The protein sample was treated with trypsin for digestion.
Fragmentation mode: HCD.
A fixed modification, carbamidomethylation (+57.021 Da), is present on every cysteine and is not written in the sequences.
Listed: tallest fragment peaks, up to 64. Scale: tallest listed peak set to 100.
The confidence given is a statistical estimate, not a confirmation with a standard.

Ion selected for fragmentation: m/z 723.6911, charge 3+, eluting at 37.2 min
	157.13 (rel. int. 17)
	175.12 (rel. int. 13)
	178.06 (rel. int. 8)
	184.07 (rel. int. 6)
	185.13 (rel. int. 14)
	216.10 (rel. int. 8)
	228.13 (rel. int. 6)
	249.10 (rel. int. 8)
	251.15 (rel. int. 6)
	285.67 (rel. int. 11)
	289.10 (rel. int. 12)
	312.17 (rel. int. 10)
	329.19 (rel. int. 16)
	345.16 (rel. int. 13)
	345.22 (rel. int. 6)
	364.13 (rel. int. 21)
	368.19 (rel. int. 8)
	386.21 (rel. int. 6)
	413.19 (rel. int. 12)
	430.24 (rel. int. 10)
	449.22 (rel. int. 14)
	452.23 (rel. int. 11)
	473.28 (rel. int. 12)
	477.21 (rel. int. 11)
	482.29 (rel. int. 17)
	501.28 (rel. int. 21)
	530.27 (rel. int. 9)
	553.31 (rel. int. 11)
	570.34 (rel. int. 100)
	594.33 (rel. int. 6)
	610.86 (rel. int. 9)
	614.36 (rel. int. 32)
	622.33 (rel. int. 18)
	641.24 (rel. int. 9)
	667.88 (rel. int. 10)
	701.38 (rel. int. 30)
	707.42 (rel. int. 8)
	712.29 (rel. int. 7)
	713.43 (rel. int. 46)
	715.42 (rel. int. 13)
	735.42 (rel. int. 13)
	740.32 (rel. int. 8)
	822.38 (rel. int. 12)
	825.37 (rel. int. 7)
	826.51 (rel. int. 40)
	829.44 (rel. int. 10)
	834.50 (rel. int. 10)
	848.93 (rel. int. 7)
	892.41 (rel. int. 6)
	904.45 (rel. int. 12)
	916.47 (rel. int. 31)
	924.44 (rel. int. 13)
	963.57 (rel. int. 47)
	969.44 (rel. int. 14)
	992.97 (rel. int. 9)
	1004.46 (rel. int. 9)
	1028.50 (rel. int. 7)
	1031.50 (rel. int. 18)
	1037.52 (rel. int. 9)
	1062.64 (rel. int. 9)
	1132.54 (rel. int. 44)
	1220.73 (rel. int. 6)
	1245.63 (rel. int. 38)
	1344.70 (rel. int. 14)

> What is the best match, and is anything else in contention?
LACQGASHVITDSQMPQGLR
ID confidence: secure, 99%
Runners-up: none

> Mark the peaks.
a2 = 157.13; y1 = 175.12; b2 = 185.13; internal SQ = 216.10; y5^2+ = 285.67; internal CQ = 289.10; b3 = 345.16; y3 = 345.22; b8^2+ = 413.19; y4 = 473.28; y5-NH3 = 553.31; y5 = 570.34; y6 = 701.38; b8 = 825.37; y7 = 829.44; y16^2+ = 848.93; y17-NH3^2+ = 904.45; y8 = 916.47; b9 = 924.44; y18^2+ = 992.97; y19^2+ = 1028.50; y9 = 1031.50; b10 = 1037.52; y10 = 1132.54; y11 = 1245.63; y12 = 1344.70

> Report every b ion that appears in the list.
b2, b3, b8, b9 and b10.

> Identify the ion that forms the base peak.
m/z 570.34: y5, the last 5 residues (PQGLR), charge 1+.

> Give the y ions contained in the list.
y1, y3, y4, y5, y6, y7, y8, y9, y10, y11, y12, y16, y18 and y19.